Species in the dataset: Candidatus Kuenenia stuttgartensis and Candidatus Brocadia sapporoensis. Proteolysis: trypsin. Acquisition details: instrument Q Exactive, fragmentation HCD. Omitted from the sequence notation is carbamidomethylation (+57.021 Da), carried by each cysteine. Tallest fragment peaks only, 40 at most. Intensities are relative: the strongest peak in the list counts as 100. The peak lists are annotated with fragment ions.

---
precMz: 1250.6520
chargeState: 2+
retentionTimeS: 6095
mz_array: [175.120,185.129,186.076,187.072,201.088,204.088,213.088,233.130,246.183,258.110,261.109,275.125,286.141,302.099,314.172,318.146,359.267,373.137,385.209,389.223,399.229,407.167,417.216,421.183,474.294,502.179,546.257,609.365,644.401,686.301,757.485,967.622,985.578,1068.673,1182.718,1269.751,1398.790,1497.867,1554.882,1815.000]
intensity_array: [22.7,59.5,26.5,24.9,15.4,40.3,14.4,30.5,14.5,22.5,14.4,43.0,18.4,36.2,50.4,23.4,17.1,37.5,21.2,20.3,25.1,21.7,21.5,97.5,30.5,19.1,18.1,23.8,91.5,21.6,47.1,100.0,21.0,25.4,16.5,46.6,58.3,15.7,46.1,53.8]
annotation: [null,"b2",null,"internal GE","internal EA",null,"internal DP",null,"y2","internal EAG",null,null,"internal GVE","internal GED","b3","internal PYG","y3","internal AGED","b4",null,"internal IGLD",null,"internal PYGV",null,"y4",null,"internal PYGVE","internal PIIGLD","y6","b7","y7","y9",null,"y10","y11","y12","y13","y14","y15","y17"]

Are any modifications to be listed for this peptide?
No reportable modification.

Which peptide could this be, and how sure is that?
1) ALEAGEDPYGVESNTPIIGLDLVK (0.99)

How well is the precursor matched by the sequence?
Error +6.0 ppm vs. calculated m/z 1250.6445.

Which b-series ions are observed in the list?
b2, b3, b4 and b7.

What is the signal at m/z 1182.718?
The signal at m/z 1182.718 is annotated y11: the last 11 residues (NTPIIGLDLVK), charge 1+.